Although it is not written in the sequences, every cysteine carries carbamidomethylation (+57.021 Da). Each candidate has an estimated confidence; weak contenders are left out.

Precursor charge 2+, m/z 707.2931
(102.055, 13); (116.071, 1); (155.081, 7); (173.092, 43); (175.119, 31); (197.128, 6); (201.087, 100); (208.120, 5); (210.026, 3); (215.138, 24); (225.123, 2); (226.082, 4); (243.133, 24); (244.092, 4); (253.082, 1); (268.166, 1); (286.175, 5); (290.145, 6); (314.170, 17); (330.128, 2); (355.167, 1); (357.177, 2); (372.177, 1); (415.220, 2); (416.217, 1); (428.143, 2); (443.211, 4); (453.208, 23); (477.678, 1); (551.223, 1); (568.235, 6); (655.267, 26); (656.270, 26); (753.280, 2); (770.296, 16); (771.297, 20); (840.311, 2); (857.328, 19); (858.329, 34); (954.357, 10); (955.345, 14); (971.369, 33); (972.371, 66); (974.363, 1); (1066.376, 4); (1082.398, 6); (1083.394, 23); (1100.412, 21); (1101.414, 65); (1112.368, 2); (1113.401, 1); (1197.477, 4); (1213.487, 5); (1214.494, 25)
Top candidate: AEIENSDSDYDR (firm)
Calculated mass: 1412.5692 Da
Species: Amycolatopsis mediterranei
Neutral mass: 1412.572 Da
Residues whose order the peaks leave open: A1-E2
Marked peaks: 102.055 -> Imm-E; 173.092 -> a2; 175.119 -> y1; 201.087 -> b2; 215.138 -> internal EI-CO; 225.123 -> internal EI-H2O; 226.082 -> internal EN-H2O; 243.133 -> internal EI; 244.092 -> internal EN; 286.175 -> a3; 290.145 -> y2; 314.170 -> b3; 357.177 -> internal IEN; 372.177 -> internal EIE; 415.220 -> a4; 443.211 -> b4; 453.208 -> y3; 477.678 -> y8-NH3^2+; 568.235 -> y4; 655.267 -> y5; 770.296 -> y6; 857.328 -> y7; 971.369 -> y8; 1082.398 -> y9-H2O; 1083.394 -> y9-NH3; 1100.412 -> y9; 1213.487 -> y10

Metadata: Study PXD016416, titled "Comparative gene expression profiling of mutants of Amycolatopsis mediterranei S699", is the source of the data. The sample material stems from Amycolatopsis mediterranei S699. Experimental condition: material: cells. Enzyme: trypsin. The peptides were measured on Q Exactive.